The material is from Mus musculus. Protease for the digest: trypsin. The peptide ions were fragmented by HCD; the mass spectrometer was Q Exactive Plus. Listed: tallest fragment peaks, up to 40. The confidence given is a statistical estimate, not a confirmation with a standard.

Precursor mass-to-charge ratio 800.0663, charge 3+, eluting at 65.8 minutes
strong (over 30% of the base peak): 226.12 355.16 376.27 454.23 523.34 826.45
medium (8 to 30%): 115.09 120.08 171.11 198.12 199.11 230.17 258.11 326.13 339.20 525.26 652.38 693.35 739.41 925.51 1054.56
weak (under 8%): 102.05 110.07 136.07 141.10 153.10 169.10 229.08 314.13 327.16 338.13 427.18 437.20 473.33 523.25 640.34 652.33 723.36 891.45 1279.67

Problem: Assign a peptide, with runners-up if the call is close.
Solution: [Acetyl]-ADPTPQLDAPAPQEVSSEFK[TMT6plex] 99%

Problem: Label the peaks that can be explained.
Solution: 355.16 -> PQE internal, 523.34 -> y2, 826.45 -> y5, 376.27 -> y1, 454.23 -> PQLD internal, 230.17 -> intact tag, 739.41 -> y4, 652.38 -> y3, 339.20 -> PQL internal, 525.26 -> PQLDA internal, 925.51 -> y6, 120.08 -> imm(F), 1054.56 -> y7, 326.13 -> b3, 1279.67 -> y9, 523.25 -> PAPQE internal, 314.13 -> DPT internal, 427.18 -> b4, 327.16 -> TPQ internal, 640.34 -> y9^2, 102.05 -> imm(E), 652.33 -> PTPQLD internal, 229.08 -> b2